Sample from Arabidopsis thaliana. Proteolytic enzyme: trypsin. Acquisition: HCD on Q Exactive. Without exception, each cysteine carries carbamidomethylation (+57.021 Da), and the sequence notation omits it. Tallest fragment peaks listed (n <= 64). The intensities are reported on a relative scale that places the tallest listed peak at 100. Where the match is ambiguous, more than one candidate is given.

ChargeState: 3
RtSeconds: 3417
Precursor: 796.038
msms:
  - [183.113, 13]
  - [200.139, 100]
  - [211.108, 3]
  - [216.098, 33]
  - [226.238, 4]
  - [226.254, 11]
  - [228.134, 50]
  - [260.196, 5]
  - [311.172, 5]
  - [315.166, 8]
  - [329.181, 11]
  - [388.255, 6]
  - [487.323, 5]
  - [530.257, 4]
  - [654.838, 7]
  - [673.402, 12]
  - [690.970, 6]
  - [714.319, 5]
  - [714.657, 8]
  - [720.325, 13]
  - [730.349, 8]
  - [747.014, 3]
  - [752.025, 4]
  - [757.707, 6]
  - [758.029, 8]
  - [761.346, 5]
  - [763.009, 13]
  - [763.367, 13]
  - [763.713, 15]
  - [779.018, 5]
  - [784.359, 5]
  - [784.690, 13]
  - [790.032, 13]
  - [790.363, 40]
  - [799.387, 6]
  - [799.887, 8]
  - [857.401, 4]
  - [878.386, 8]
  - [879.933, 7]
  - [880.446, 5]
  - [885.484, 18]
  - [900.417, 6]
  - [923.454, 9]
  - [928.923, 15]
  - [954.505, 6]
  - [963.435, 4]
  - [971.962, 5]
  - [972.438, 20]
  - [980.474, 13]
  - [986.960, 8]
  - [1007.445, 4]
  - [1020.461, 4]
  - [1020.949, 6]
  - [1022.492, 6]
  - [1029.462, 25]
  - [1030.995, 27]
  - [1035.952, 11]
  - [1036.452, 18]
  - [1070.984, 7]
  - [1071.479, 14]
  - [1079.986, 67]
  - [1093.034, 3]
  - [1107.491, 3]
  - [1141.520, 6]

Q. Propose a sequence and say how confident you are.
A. NLTNSGSDSSDKKS[Phospho]PDWVQLK
Confidence in the match: 98%

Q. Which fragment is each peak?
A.
200.139 → a2
1079.986 → y19^2+
228.134 → b2
790.363 → precursor-NH3^3+
216.098 → TN internal
1030.995 → y19-H3PO4^2+
1029.462 → y18^2+
972.438 → y17^2+
885.484 → y7
928.923 → y16^2+
1071.479 → y19-NH3^2+
790.032 → precursor-H2O^3+
980.474 → y18-H3PO4^2+
720.325 → y19^3+
673.402 → y5
329.181 → b3
923.454 → y17-H3PO4^2+
799.887 → y13^2+ iso1
879.933 → y16-H3PO4^2+
654.838 → y10^2+
1070.984 → y19-H2O^2+
1020.949 → y18-NH3^2+
954.505 → y8-H3PO4
388.255 → y3
799.387 → y13^2+
900.417 → y15^2+
487.323 → y4
260.196 → y2
311.172 → b3-H2O
963.435 → y17-H2O^2+
530.257 → b5
1020.461 → y18-H2O^2+
211.108 → b2-NH3